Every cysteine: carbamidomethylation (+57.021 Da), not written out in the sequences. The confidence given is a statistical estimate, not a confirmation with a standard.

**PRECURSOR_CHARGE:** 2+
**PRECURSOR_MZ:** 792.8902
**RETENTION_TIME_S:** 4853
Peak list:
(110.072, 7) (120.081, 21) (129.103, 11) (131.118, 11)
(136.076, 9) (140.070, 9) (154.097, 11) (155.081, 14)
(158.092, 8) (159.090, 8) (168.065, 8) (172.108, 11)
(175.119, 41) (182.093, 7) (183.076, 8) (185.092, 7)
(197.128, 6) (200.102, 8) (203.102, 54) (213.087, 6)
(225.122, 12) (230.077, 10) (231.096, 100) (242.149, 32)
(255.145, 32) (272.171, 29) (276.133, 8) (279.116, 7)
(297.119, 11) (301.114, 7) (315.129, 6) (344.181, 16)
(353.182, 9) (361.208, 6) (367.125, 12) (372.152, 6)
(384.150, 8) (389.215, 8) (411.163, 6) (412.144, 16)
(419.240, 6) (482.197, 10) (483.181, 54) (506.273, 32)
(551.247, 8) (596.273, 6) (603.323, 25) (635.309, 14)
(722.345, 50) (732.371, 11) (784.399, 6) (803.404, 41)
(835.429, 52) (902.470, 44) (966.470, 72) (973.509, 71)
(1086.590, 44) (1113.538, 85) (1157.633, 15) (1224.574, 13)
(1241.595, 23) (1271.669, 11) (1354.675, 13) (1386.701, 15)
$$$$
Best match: TELQFMLSESFPR
Estimated confidence: very high, 99%
PTMs: none
Chemical formula: C71H109N17O22S
Theoretical neutral mass: 1583.7654 Da
Mass error: +0.3 ppm
Bonds covered: 11 of 12
From protein: phosphoenolpyruvate--protein phosphotransferase (SAMN04488557_3643, A0A1I7NUA9)
Position in protein: 484-496
Stretches of unproven order: T1-E2
Ion assignments:
imm(F) 120.08
y1-NH3 158.09
y1 175.12
a2 203.10
b2-H2O 213.09
b2 231.10
LQ internal 242.15
y2-NH3 255.15
y2 272.17
QF internal 276.13
FM internal 279.12
b3 344.18
LQF internal 389.22
y3 419.24
y4 506.27
y5 635.31
y6 722.35
y7 835.43
y8 966.47
y9 1113.54
y10-NH3 1224.57
y10 1241.60
y11 1354.68

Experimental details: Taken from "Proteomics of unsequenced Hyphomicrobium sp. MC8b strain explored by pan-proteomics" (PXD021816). The sample material stems from Hyphomicrobium sp. MC8b. Recorded for this sample: strain: MC8b; material: cells; medium: mineral minimal medium; time: exponential phase; genome: PRJEB40967. For digestion, trypsin was used. These spectra were measured on Q Exactive HF.